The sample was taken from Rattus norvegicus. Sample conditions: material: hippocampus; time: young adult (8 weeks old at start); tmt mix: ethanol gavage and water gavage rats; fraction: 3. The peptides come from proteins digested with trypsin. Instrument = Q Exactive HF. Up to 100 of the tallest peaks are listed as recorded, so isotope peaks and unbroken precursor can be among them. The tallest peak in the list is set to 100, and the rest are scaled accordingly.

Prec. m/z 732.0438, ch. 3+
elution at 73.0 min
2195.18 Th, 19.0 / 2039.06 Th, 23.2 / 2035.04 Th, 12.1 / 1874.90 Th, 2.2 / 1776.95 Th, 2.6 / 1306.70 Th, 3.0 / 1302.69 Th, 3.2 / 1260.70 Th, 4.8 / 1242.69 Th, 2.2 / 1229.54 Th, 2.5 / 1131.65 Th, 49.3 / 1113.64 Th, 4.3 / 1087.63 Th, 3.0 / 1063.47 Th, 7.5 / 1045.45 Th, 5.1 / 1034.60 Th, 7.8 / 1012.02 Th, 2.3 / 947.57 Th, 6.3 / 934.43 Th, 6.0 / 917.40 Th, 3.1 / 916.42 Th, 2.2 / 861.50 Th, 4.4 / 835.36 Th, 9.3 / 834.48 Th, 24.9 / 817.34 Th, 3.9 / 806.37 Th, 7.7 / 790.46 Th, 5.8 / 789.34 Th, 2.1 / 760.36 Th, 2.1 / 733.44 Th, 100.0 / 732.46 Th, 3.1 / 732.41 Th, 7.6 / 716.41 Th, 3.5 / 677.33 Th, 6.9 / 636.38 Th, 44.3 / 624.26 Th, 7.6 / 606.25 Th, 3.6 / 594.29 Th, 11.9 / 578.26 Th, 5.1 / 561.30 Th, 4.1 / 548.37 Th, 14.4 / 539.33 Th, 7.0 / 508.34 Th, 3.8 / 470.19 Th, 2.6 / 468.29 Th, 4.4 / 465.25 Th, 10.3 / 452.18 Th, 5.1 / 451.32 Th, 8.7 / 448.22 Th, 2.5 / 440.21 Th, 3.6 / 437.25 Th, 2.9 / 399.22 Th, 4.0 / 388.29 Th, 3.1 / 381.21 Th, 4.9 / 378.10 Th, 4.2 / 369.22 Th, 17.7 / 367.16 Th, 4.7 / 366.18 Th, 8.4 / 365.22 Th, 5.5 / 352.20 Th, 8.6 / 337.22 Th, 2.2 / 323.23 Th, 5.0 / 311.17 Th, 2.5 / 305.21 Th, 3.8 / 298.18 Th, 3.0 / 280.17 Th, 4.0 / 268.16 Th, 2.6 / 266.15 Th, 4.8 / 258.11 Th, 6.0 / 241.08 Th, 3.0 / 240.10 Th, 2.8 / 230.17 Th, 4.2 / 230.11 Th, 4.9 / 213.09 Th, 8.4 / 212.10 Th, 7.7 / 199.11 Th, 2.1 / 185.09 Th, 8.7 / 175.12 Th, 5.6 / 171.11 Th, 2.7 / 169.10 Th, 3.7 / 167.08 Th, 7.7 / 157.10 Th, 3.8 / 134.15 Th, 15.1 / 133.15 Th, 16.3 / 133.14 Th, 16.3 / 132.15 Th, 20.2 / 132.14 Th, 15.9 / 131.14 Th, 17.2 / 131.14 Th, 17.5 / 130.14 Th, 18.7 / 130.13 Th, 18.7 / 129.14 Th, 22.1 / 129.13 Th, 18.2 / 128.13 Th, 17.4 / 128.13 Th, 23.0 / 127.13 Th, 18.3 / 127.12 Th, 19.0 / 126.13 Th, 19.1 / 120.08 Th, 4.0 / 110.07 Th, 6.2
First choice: QEPDPGPNVEPSITPPAVPPR (confidence 0.99)
PTMs: none; Chemical formula: C97H152N26O32; Calculated monoisotopic mass: 2193.1066 Da; Bond coverage: 14 of 20; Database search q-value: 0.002; Neutral mass: 2193.110 Da
Fragment annotation: 126.13 (reporter ion), 127.12 (reporter ion), 127.13 (reporter ion), 128.13 (reporter ion), 128.13 (reporter ion), 129.13 (reporter ion), 129.14 (reporter ion), 130.13 (reporter ion), 130.14 (reporter ion), 131.14 (reporter ion), 131.14 (reporter ion), 132.14 (reporter ion), 132.15 (reporter ion), 133.14 (reporter ion), 133.15 (reporter ion), 134.15 (reporter ion), 157.10 (internal PS-CO), 167.08 (internal PS-H2O), 169.10 (internal PA), 171.11 (internal AV), 175.12 (y1), 185.09 (internal PS), 199.11 (internal TP), 212.10 (internal PN), 213.09 (internal PD), 230.11 (a2), 240.10 (b2-H2O), 241.08 (b2-NH3), 258.11 (b2), 266.15 (internal PPA), 268.16 (internal PAV), 280.17 (internal PSI-H2O), 298.18 (internal PSI), 311.17 (internal PNV), 352.20 (y3-NH3), 365.22 (internal PPAV), 366.18 (internal PGPN), 367.16 (internal PDPG), 369.22 (y3), 399.22 (internal PSIT), 440.21 (internal PNVE), 452.18 (b4-H2O), 465.25 (internal PGPNV), 468.29 (y4), 470.19 (b4), 539.33 (y5), 578.26 (internal PDPGPN), 594.29 (internal PGPNVE), 606.25 (b6-H2O), 624.26 (b6), 636.38 (y6), 716.41 (y7-NH3), 817.34 (b8-H2O), 834.48 (y8), 835.36 (b8), 916.42 (b9-H2O), 917.40 (b9-NH3), 934.43 (b9), 947.57 (y9), 1034.60 (y10), 1045.45 (b10-H2O), 1063.47 (b10), 1113.64 (y11-H2O), 1131.65 (y11), 1229.54 (b12-H2O), 1242.69 (y12-H2O), 1260.70 (y12)